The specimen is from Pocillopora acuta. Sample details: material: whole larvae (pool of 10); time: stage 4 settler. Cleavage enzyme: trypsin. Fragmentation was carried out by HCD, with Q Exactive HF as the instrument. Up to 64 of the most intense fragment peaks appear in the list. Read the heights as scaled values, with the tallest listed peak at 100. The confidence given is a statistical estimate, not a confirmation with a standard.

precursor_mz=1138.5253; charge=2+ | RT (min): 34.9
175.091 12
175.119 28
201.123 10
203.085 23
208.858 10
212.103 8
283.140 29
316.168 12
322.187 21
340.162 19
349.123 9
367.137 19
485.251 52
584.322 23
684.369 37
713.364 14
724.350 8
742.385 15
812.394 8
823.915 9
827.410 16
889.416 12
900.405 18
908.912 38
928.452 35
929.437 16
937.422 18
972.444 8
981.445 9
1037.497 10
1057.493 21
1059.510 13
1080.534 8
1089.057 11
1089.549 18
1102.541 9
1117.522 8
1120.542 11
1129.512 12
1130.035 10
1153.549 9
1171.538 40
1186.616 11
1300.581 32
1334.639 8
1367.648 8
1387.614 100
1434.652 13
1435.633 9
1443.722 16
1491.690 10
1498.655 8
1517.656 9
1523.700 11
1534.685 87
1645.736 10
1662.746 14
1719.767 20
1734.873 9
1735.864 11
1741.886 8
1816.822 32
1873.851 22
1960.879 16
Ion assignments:
y1 +R 175.119
y2 +F 322.187
y3 +Y 485.251
y4 +V 584.322
y5 +E 713.364
y6 +N 827.410
y7 +T 928.452
y8 +E 1057.493
y9 +N 1171.538
y10 +E 1300.581
y11 +S 1387.614
y12 +F 1534.685
y13 +Q 1662.746
y14 +G 1719.767
y15 +P 1816.822
y15++ 908.912
y16 +G 1873.851
y16++ 937.422
y17 +S 1960.879
y18++ +L 1037.497
b2 +AM 203.085
b3 +L 316.168
b9 889.416
y12-NH3 1517.656
y13-NH3 1645.736
y15-NH3++ 900.405
b8-H2O 724.350
a2 175.091
precursor-H2O++ 1129.512
LS internal 201.123
GPG internal 212.103
PGQ internal 283.140
GPGQ internal 340.162
Possible identities: {"AMLSGPGQFSENETNEVYFR": "90%"}
Mods: none | Chemical formula: C99H146N26O34S | Calculated monoisotopic mass: 2275.0215 Da | Precursor mass error: +6.4 ppm | Share of listed intensity explained: 70% | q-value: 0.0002 | Residues the ladder does not order: A1-M2